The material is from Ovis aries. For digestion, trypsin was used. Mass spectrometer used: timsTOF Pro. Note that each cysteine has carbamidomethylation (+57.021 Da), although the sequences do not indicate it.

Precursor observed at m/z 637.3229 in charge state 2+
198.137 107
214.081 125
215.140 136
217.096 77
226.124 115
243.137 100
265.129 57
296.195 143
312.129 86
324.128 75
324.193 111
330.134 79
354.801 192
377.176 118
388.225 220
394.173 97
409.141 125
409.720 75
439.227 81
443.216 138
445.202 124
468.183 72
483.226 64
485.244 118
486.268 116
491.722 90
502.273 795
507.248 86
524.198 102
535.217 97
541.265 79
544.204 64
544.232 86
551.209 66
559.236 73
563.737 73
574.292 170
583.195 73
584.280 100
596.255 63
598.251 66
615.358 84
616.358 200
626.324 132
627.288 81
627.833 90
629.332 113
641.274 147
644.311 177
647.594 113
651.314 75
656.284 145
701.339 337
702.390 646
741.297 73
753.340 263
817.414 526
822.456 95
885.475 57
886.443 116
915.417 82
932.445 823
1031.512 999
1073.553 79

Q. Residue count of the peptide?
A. The peptide has 11 residues.

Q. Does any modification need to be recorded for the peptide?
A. No, nothing to report.

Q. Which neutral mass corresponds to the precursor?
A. Neutral mass = 2 × (m/z − 1.00728) = 1272.631 Da.

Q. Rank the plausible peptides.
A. ELVDDSINNVR, 0.99

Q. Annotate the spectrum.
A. 502.27 is y4, 615.36 is y5, 702.39 is y6, 817.41 is y7, 932.45 is y8, 1031.51 is y9, 243.14 is b2, 485.24 is y4-NH3, 915.42 is y8-NH3, 324.19 is b3-H2O, 641.27 is b6-H2O, 215.14 is a2, 443.22 is internal-LVDD

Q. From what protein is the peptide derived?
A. Protein-L-isoaspartate(D-aspartate) O-methyltransferase (JEQ12_018928, A0A836D0X7), residues 172 to 182 (other genes whose proteins hold it: 1).